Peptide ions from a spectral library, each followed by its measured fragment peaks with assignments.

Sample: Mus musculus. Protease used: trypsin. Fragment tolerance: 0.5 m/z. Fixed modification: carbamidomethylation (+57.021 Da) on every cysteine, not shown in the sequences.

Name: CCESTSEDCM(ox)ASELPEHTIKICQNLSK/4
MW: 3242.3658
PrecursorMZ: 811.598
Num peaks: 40
171.1 13
178.1 27
199.2 17
217.1 19 y2-NH3
227.1 21
234.2 13 y2
321.1 23 b2
359.1 14
450.0 22 b3
501.5 12
520.2 16
537.3 11 b4
620.2 19 b5-H2O
654.2 13
671.4 13 y11²⁺
710.3 11
749.3 14 y6
750.3 11
775.4 13 y13-H2O²⁺
784.6 100 y13²⁺
785.4 39
840.8 21
841.3 11 y14²⁺
841.8 14
854.2 11 b7
862.5 17 y7
949.0 30
949.5 42 y16²⁺
949.9 15
950.3 16
950.9 13
975.5 15 y17-H2O²⁺ or y25³⁺
976.0 16
984.5 16
985.0 33 y17²⁺
985.5 33
990.5 13 y8
1103.5 11 y9
1567.7 13 y13
1568.8 14 y13 13C
Match probability: 99%

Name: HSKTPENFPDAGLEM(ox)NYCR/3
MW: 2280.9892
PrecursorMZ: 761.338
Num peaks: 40
175.0 69 y1
213.1 74
227.2 51
244.1 46
284.1 37
340.6 83 b6²⁺
405.7 39
417.3 44
454.3 74 b4
457.4 45
577.5 44 b10²⁺
612.2 55 y4
618.9 38
671.8 69 y11²⁺
680.3 58 b6
695.3 39
695.7 39
716.5 39
759.3 42 y5
816.2 55
824.3 67
877.3 39
879.6 49
888.5 59
889.4 63
893.4 36 b16²⁺
897.2 55
923.5 59
952.8 43
994.4 56
995.6 63
1058.3 52 y8
1065.5 97
1155.5 50
1246.2 46
1277.5 88
1278.6 41
1324.4 48
1341.5 100 y11
1342.6 72 y11 13C
Match probability: 99%